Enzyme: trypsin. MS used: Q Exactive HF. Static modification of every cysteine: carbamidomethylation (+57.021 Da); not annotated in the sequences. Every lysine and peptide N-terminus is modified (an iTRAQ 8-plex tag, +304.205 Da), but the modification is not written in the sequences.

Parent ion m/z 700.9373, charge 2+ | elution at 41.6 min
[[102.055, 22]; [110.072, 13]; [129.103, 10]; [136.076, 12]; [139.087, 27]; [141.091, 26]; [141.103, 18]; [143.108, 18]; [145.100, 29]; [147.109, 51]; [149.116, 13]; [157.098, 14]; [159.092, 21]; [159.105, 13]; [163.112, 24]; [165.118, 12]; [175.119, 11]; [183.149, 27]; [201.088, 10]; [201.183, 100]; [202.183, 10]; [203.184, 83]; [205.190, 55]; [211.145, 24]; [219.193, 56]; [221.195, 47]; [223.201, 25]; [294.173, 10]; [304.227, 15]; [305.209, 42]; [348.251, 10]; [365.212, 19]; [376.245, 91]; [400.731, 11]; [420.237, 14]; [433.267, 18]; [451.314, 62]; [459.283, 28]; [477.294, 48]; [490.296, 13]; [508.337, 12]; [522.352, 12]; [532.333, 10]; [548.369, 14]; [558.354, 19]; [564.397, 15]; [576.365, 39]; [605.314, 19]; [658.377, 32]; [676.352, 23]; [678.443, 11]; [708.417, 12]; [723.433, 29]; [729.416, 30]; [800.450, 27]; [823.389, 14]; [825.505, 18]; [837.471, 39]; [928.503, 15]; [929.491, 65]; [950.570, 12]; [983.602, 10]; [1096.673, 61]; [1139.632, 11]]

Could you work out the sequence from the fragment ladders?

The precursor ion (m/z 700.9373, charge 2+) has a neutral mass of 1399.860 Da.

y ladder, read from the C-terminal end, beginning with water plus a proton (19.018):
y1 451.314: +432.296 = K(+304.21)
y2 564.397: +113.083 = L/I
y3 678.443: +114.046 = N
y4 825.505: +147.062 = F
From the last y ion up to MH+: 575.36 = a gap, not read here

b-ion series, N-terminus onward, starting at 1.007 (a proton):
b1 376.245: +375.238 = A with the terminal +304.21
b2 477.294: +101.049 = T
b3 576.365: +99.071 = V
b4 723.433: +147.068 = F
b5 837.471: +114.038 = N
b6 950.570: +113.099 = L/I
Spacing between the final b ion and MH+ minus water: 432.29 = K(+304.21)

It matches ATVFNLK, which is 1399.865 Da by calculation. The steps do not tell L from I, so the letters chosen there are not shown by the ladders.

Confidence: 99%
Labelled peaks:
m/z 451.314: y1
m/z 564.397: y2
m/z 678.443: y3
m/z 825.505: y4
m/z 376.245: b1
m/z 477.294: b2
m/z 576.365: b3
m/z 723.433: b4
m/z 837.471: b5
m/z 950.570: b6
m/z 459.283: b2-H2O
m/z 558.354: b3-H2O
m/z 348.251: a1
m/z 548.369: a3
m/z 305.209: intact tag
Likely interfering peptide: AGGPAAAEPLLAAGEAK, 3+, precursor 701.40. Ions: b2 433.267, y2 522.352, b5 658.377, y4 708.417, b6 729.416, b7 800.450, b8 929.491, b10 1139.632